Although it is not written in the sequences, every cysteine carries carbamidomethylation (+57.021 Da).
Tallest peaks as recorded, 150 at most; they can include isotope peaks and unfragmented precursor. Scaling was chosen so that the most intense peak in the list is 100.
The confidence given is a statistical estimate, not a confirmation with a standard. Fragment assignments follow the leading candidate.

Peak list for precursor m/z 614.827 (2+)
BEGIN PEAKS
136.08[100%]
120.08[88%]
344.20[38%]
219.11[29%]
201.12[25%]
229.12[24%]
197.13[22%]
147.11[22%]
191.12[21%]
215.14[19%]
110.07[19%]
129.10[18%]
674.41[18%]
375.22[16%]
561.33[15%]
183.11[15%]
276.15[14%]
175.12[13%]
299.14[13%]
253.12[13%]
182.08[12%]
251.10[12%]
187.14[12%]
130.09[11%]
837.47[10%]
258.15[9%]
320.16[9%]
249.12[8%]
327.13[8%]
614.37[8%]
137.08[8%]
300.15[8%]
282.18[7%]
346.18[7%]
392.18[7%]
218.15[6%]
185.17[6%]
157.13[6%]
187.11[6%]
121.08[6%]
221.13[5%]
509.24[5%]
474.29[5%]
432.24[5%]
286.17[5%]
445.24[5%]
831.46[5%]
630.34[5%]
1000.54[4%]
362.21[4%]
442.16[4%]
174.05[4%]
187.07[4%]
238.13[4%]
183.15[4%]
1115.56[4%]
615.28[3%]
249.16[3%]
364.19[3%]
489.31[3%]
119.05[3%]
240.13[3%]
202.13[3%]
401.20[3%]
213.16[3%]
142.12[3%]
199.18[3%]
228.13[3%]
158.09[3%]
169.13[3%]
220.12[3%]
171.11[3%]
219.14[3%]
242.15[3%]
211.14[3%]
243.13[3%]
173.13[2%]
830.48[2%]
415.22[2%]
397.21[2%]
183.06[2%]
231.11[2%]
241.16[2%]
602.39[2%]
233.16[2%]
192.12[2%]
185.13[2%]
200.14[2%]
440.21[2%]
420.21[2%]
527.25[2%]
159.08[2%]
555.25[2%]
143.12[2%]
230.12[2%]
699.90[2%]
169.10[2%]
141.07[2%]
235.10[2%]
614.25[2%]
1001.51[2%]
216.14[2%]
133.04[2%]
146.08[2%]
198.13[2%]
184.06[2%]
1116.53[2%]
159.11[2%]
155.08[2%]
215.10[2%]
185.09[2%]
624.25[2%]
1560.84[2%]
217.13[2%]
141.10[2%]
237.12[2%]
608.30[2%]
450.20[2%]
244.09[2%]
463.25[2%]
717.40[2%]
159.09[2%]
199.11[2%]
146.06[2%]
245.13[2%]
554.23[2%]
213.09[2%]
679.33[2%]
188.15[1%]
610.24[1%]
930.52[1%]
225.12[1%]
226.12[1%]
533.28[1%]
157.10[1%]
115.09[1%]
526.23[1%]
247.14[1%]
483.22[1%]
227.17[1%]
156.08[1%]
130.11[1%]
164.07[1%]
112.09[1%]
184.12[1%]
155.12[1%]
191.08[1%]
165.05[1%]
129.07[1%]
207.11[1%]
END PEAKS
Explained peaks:
- y1-H2O, 129.10
- y1-NH3, 130.09
- y1-H2O iso1, 130.11
- imm Y, 136.08
- imm Y iso1, 137.08
- y1, 147.11
- a2, 201.12
- a2 iso1, 202.13
- b2, 229.12
- b2 iso1, 230.12
- y2-H2O, 258.15
- y2, 276.15
- int. SVV, 286.17
- a3, 364.19
- y3, 375.22
- b3, 392.18
- int. SVVE, 415.22
- int. DYY, 442.16
- y4, 474.29
- a4, 527.25
- b4, 555.25
- y5, 561.33
- y6, 674.41
- y7, 837.47
- y8, 1000.54
- y9, 1115.56
Interpretation: LDYYLSVVEK [99%]
Calculated mass: 1227.6387 Da; Matched intensity: 35%; Bonds covered: 9 of 9; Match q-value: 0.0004; Residues the ladder does not order: none

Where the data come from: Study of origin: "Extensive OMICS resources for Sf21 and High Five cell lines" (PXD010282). Species in the dataset: Spodoptera frugiperda and Trichoplusia ni. Conditions of this sample: strain: Sf21; material: cells; extract: tryptic peptides, high pH reversed-phase prefractionated; method: MaxQuant Andromeda peak list, HCD FTMS. Digestion: trypsin. Note that fragments of known charge are reported as if singly charged.